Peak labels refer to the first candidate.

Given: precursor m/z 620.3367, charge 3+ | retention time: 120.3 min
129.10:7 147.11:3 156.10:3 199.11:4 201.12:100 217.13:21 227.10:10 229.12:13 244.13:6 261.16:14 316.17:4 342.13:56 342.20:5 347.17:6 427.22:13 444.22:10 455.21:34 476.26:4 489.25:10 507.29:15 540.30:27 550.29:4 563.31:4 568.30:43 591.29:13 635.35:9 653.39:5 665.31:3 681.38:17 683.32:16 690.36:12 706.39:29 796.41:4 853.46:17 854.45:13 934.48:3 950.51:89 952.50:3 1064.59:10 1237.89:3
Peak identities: 147.11 (y1 +K), 261.16 (y2 +N), 507.29 (y4 +FV), 635.35 (y5 +Q), 706.39 (y6 +A), 853.46 (y7 +F), 950.51 (y8 +P), 229.12 (b2 +DI), 455.21 (b4 +PE), 683.32 (b6 +DL), 796.41 (b7 +L), 244.13 (y2-17), 665.31 (b6-18), 201.12 (a2), 427.22 (a4), 199.11 (int PE-28), 227.10 (int PE), 316.17 (int PFA), 342.13 (int PED), 342.20 (int DLL), 347.17 (int FAQ), 444.22 (int PFAQ), 489.25 (int QFVN), 568.30 (int PEDLL), 591.29 (int PFAQF), 681.38 (int PEDLLL)
Candidate peptides: {"DIPEDLLLPFAQFVNK": "95%"}
Error: +0.3 ppm
Cleavages seen: 11 of 15
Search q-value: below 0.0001
Protein: Amine oxidase domain-containing protein (SMACR_05649, A0A8S8ZDI6)
Protein's organism: Sordaria macrospora
Precursor neutral mass: 1857.988 Da
Stretches of unproven order: D1-I2, P3-E4, D5-L6, F13-V14

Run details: The specimen is from Sordaria macrospora. Recorded for this sample: strain: R19027 (wild type); genotype: wild type; genome: PRJNA391581; material: mycelium; time: 7 days; medium: BMM liquid medium; method: trypsin digestion, pH 8. Protease for the digest: trypsin.